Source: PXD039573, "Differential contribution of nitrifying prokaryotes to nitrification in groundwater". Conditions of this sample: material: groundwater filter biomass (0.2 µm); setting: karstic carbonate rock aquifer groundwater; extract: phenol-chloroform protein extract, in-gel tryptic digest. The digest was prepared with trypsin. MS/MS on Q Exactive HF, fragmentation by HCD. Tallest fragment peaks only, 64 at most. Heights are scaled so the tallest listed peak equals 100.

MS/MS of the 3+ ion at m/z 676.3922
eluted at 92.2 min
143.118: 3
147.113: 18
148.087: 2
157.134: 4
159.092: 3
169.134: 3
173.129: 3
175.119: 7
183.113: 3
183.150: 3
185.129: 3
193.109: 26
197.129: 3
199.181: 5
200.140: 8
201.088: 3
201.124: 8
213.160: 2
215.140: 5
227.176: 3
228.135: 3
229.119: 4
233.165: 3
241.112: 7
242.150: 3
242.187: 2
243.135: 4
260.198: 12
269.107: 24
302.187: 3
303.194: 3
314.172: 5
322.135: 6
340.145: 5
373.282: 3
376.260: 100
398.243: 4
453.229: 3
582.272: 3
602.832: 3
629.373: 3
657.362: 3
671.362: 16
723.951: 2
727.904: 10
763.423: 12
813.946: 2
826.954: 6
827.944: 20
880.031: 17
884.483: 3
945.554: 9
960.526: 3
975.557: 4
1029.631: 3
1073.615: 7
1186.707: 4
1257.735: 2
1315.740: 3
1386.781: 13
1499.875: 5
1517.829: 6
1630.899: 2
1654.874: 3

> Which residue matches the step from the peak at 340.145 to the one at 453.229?
That is a gap of 113.084, so it matches leucine or isoleucine (L/I) (residue mass 113.084).

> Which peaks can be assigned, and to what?
y1+ = 147.113 | y2+ = 260.198 | y3+ = 373.282 | y9+ = 1029.631 | y15++ = 880.031 | y16++ = 945.554 | b2+ = 269.107 | b3+ = 340.145 | b4+ = 453.229 | b5+ = 582.272 | b11++ = 671.362 | b12++ = 727.904 | b13++ = 763.423 | b14+ = 1654.874 | b14++ = 827.944 | b15++ = 884.483 | y2-H2O+ = 242.187 | b3-H2O+ = 322.135 | a2+ = 241.112 | internal ALE = 314.172 | internal PFVIAE = 657.362

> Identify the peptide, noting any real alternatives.
HMALELFRPFVIAELIK [very strong]

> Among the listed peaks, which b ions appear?
b2, b3, b4, b5, b11, b12, b13, b14 and b15.

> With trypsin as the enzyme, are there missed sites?
The peptide contains none.

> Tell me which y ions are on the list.
y1, y2, y3, y9, y15 and y16.